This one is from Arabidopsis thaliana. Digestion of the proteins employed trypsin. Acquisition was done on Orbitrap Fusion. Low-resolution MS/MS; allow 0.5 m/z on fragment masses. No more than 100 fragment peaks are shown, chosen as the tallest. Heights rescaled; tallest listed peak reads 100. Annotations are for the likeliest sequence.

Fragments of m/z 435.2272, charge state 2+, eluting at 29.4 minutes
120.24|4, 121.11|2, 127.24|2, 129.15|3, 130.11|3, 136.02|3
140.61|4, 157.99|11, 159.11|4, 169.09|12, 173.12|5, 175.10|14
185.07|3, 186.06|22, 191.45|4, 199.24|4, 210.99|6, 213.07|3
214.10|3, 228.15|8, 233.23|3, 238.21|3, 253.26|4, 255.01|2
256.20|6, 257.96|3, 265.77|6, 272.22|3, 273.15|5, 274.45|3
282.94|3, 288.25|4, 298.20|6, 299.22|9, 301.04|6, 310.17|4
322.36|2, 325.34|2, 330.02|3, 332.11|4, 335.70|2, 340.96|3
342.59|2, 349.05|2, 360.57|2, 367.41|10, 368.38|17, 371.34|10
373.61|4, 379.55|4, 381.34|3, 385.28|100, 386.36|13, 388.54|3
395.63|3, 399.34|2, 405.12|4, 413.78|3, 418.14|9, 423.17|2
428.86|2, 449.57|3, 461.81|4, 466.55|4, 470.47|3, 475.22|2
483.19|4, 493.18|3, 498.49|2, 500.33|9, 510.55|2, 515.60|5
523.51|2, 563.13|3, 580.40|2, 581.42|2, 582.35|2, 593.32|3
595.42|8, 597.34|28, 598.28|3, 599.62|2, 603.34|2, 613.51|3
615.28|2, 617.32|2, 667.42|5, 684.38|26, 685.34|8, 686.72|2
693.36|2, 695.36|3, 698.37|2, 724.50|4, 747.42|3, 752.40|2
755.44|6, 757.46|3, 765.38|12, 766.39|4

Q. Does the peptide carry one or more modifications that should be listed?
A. No reportable modification.

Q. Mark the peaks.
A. y1 +R 175.10, y2 +L 288.25, y3 +P 385.28, y4 +D 500.33, y5 +P 597.34, y5²⁺ 299.22, y6 +S 684.38, y7 +A 755.44, b2 +NA 186.06, b3 +S 273.15, b6 +PDP 582.35, b7 +L 695.36, b2-NH3 169.09, a2 or y1-NH3 157.99, y3 iso1 386.36, y5 iso1 598.28, y6 iso1 685.34

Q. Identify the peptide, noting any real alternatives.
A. {"NASPDPLR": "secure, 99%"}

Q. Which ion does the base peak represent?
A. At m/z 385.28 the ion is y3, which denotes the last 3 residues (PLR), charge 1+.